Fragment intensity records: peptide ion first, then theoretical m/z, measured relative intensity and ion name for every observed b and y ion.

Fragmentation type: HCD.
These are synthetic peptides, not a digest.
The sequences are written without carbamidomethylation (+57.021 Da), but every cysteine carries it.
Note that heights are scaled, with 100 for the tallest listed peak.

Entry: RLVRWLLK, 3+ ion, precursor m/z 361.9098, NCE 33
263.185:100 [b4++], 412.766:62 [b6++], 356.224:60 [b5++], 147.113:36 [y1], 469.308:15 [b7++], 187.144:12 [y3++]
270.192:11 [b2], 260.197:8 [y2], 525.362:8 [b4], 824.525:6 [b6], 711.441:4 [b5]

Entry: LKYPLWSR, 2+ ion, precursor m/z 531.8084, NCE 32
658.367:100 [y5], 821.430:82 [y6], 242.186:26 [b2], 405.250:26 [b3], 329.687:7 [y5++], 475.266:7 [y7++]
175.119:6 [y1], 411.219:6 [y6++], 561.314:5 [y4], 448.230:4 [y3], 949.525:3 [y7], 262.151:2 [y2]

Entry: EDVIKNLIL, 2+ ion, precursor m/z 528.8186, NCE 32
812.451:100 [b7], 132.102:70 [y1], 245.077:44 [b2], 699.367:37 [b6], 344.145:35 [b3], 457.229:21 [b4]
600.408:19 [y5], 245.186:18 [y2], 713.492:12 [y6], 925.535:11 [b8], 585.324:9 [b5], 406.729:2 [b7++]

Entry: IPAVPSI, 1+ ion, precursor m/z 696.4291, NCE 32
316.187:100 [y3], 282.181:96 [b3], 381.250:62 [b4], 211.144:18 [b2], 219.134:10 [y2], 415.255:8 [y4]
583.345:6 [y6], 565.334:3 [b6], 478.302:2 [b5]

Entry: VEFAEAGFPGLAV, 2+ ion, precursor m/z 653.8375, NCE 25
456.282:100 [y5], 189.123:52 [y2], 851.393:51 [b8], 1005.468:40 [b10], 229.118:21 [b2], 1118.552:18 [b11]
576.266:15 [b5], 118.086:13 [y1], 704.325:12 [b7], 647.304:11 [b6], 447.224:10 [b4], 731.409:10 [y8]
376.187:9 [b3], 1189.589:8 [b12], 603.350:7 [y6], 302.207:3 [y3], 660.372:3 [y7], 359.229:2 [y4]
860.451:2 [y9]

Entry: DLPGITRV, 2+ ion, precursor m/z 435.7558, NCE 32
321.700:100 [y6++], 545.341:81 [y5], 642.393:64 [y6], 488.319:16 [y4], 375.235:12 [y3], 118.086:4 [y1]
229.118:4 [b2], 274.187:1 [y2], 753.425:1 [b7]

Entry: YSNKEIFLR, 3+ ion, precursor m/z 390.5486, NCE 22
503.788:100 [y8++], 435.271:50 [y3], 460.272:22 [y7++], 622.283:16 [b5], 288.203:15 [y2], 548.355:15 [y4]
677.398:11 [y5], 403.250:7 [y6++], 218.139:6 [y3++], 735.367:6 [b6], 175.119:5 [y1], 251.103:5 [b2]
311.645:5 [b5++], 493.241:5 [b4], 805.493:3 [y6], 274.681:2 [y4++], 368.187:2 [b6++]

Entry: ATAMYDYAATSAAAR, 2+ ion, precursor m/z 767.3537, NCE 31
996.474:100 [y10], 1159.538:96 [y11], 718.384:82 [y8], 647.347:73 [y7], 881.448:66 [y9], 576.310:33 [y6]
175.119:25 [y1], 244.129:23 [b3], 1290.578:21 [y12], 375.170:19 [b4], 475.262:16 [y5], 173.092:12 [b2]
317.193:7 [y3], 1361.615:7 [y13], 246.156:5 [y2], 388.230:5 [y4], 653.260:5 [b6], 538.233:4 [b5]

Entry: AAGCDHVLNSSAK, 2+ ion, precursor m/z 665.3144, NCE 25
594.277:100 [y11++], 619.341:40 [y6], 711.288:27 [b7], 855.468:25 [y8], 612.219:24 [b6], 718.409:20 [y7]
629.796:19 [y12++], 970.495:17 [y9], 147.113:15 [y1], 506.257:15 [y5], 824.372:15 [b8], 1183.516:15 [b12]
475.161:14 [b5], 305.182:12 [y3], 565.767:7 [y10++], 392.214:6 [y4], 1025.447:6 [b10], 218.150:5 [y2]
938.415:5 [b9], 1112.479:5 [b11], 428.238:4 [y8++]

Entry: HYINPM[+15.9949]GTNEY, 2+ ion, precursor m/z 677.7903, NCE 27
528.257:100 [b4], 587.253:69 [b10++], 772.345:56 [b6], 301.130:41 [b2], 827.324:38 [y7], 182.081:29 [y1]
930.414:29 [b8], 1044.457:27 [b9], 414.214:24 [b3], 1173.499:20 [b10], 386.676:15 [b6++], 829.366:15 [b7]
425.167:8 [y3], 311.124:7 [y2], 313.158:7 [b5++], 465.711:6 [b8++], 415.187:5 [b7++], 583.236:5 [y5]
625.309:5 [b5], 522.732:4 [b9++]

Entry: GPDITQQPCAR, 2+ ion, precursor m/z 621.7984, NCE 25
860.404:100 [y7], 503.239:88 [y4], 270.108:44 [b3], 759.357:43 [y6], 631.298:40 [y5], 383.193:20 [b4]
740.357:19 [b7], 484.240:14 [b5], 973.488:13 [y8], 1088.515:13 [y9], 612.299:10 [b6], 593.288:7 [y10++]
155.081:6 [b2], 175.119:5 [y1], 406.187:3 [y3], 246.156:2 [y2], 430.706:2 [y7++], 487.248:2 [y8++]
1068.478:2 [b10]

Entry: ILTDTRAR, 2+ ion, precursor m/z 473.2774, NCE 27
252.156:100 [y4++], 719.379:37 [y6], 175.119:36 [y1], 416.735:35 [y7++], 360.193:32 [y6++], 227.175:25 [b2]
503.305:21 [y4], 246.156:10 [y2], 618.332:10 [y5], 771.436:10 [b7], 443.250:8 [b4], 309.670:6 [y5++]